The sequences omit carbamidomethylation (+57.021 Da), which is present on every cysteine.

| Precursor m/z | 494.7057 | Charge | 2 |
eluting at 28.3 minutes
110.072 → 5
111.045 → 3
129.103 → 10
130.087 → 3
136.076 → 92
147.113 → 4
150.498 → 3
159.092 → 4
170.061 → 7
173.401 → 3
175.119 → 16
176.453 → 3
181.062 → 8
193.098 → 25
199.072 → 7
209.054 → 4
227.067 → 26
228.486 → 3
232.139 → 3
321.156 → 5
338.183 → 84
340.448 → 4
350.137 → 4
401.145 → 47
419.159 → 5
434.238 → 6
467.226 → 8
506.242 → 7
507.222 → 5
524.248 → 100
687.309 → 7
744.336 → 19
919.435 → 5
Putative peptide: EDGYGEYR
Match probability: 99%
PTMs: none; Elemental formula: C42H57N11O17; Error: +3.5 ppm; Protein: Alsin (ALS2, Q96Q42); Organism: Homo sapiens; Neutral mass: 987.397 Da
Fragment annotation:
m/z 136.076: immonium Y
m/z 175.119: y1
m/z 227.067: b2-H2O
m/z 321.156: y2-NH3
m/z 338.183: y2
m/z 350.137: internal YGE
m/z 467.226: y3
m/z 506.242: y4-H2O
m/z 507.222: y4-NH3
m/z 524.248: y4
m/z 687.309: y5
m/z 744.336: y6

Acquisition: Sample organism: Homo sapiens. MS2 fragmentation method: HCD.